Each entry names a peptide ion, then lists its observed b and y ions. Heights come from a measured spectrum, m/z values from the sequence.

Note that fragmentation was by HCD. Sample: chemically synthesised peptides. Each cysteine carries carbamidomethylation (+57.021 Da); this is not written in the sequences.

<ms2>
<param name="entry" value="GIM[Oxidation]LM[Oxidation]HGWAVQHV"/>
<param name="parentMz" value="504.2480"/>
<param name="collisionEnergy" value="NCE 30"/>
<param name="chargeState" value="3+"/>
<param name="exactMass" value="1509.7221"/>
<Mz>118.086 171.113 255.145 318.148 383.204 467.238 479.717 482.272 540.756 553.309 597.298 670.816 739.389 796.410 933.469 958.427 1080.504</Mz>
<relInt>77 477 771 226 129 242 41 157 198 284 367 999 90 161 126 93 26</relInt>
<ann>"y1" "b2" "y2" "b3" "y3" "y8(2+)" "b8(2+)" "y4" "y9(2+)" "y5" "y10(2+)" "y11(2+)" "y6" "y7" "y8" "b8" "y9"</ann>
</ms2>

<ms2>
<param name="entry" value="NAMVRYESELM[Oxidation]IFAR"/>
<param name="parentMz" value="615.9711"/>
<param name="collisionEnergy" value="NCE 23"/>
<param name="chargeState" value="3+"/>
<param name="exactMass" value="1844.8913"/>
<Mz>175.119 186.087 246.156 253.658 317.128 327.176 383.718 393.224 416.196 432.705 476.221 506.309 540.743 572.297 597.285 653.344 670.802 715.858 765.393 830.913 864.403 866.431 951.435 982.503 1080.478 1193.562</Mz>
<relInt>42 223 44 9 122 56 118 173 13 42 16 213 77 23 98 263 104 154 469 999 52 133 20 66 141 21</relInt>
<ann>"y1" "b2" "y2" "y4(2+)" "b3" "y5(2+)" "y6(2+)" "y3" "b4" "b7(2+)" "b8(2+)" "y4" "b9(2+)" "b5" "b10(2+)" "y5" "b11(2+)" "y11(2+)" "y12(2+)" "y13(2+)" "b7" "y14(2+)" "b8" "y8" "b9" "b10"</ann>
</ms2>

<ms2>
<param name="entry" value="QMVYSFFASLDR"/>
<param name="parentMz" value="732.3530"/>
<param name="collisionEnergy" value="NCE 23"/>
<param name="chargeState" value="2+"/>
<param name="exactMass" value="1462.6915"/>
<Mz>175.119 260.106 290.146 359.175 490.262 561.299 708.367 855.436 942.468 1105.531 1204.600</Mz>
<relInt>378 512 160 574 283 327 559 448 999 928 549</relInt>
<ann>"y1" "b2" "y2" "b3" "y4" "y5" "y6" "y7" "y8" "y9" "y10"</ann>
</ms2>

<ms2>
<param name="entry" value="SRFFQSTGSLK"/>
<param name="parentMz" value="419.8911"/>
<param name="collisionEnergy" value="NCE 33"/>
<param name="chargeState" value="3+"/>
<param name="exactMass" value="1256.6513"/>
<Mz>147.113 244.140 253.153 260.197 347.229 391.209 404.250 505.298 538.277 592.330 666.336 720.389 753.368</Mz>
<relInt>576 733 47 290 190 924 629 434 999 772 263 31 38</relInt>
<ann>"y1" "b2" "y5(2+)" "y2" "y3" "b3" "y4" "y5" "b4" "y6" "b5" "y7" "b6"</ann>
</ms2>

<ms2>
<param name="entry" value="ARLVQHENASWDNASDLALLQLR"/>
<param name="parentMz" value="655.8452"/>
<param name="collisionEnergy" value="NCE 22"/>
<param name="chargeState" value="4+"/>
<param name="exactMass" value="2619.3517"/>
<Mz>175.119 288.203 321.719 413.779 416.262 507.911 529.346 531.590 553.789 560.601 598.943 636.638 642.430 646.828 660.317 698.012 704.342 713.467 761.363 796.882 798.412 826.551 840.398 897.911 941.578 954.453 989.972 1028.610 1046.514</Mz>
<relInt>109 143 119 63 475 86 743 433 80 71 271 275 699 279 460 81 180 686 390 285 72 70 108 999 98 158 451 104 142</relInt>
<ann>"y1" "y2" "y5(2+)" "y7(2+)" "y3" "b13(3+)" "y4" "b14(3+)" "b10(2+)" "b15(3+)" "b16(3+)" "b17(3+)" "y5" "b11(2+)" "b18(3+)" "b19(3+)" "b12(2+)" "y6" "b13(2+)" "b14(2+)" "y21(3+)" "y7" "b15(2+)" "b16(2+)" "y8" "b17(2+)" "b18(2+)" "y9" "b19(2+)"</ann>
</ms2>

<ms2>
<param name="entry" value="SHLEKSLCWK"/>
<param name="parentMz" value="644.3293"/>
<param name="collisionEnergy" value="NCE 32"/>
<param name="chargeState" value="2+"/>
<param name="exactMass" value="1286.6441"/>
<Mz>147.113 225.098 333.192 338.182 411.221 467.225 478.237 493.223 532.284 571.277 595.320 600.813 606.307 682.352 693.339 795.436 821.434 950.476 955.467 1063.560 1141.546</Mz>
<relInt>116 999 148 321 10 121 19 121 26 25 35 198 62 25 143 22 146 246 58 405 30</relInt>
<ann>"y1" "b2" "y2" "b3" "y6(2+)" "b4" "b8(2+)" "y3" "y8(2+)" "b9(2+)" "b5" "y9(2+)" "y4" "b6" "y5" "b7" "y6" "y7" "b8" "y8" "b9"</ann>
</ms2>

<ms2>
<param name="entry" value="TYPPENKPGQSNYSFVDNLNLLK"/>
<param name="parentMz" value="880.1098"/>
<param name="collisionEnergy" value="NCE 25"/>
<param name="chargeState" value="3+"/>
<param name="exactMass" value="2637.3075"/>
<Mz>147.113 260.197 265.118 362.171 373.281 459.224 487.324 538.311 600.408 714.451 738.841 782.357 829.478 830.404 904.963 928.546 969.010 1026.031 1075.615 1090.553 1139.079 1162.647 1187.605 1325.710 1439.753 1526.785 1563.707 1808.918</Mz>
<relInt>49 53 276 41 25 10 37 11 18 94 10 9 173 9 58 184 21 40 155 39 430 214 999 58 15 18 6 28</relInt>
<ann>"y1" "y2" "b2" "b3" "y3" "b4" "y4" "y9(2+)" "y5" "y6" "b13(2+)" "b14(2+)" "y7" "b7" "y16(2+)" "y8" "y17(2+)" "y18(2+)" "y9" "y19(2+)" "y20(2+)" "y10" "y21(2+)" "y11" "y12" "y13" "b14" "y16"</ann>
</ms2>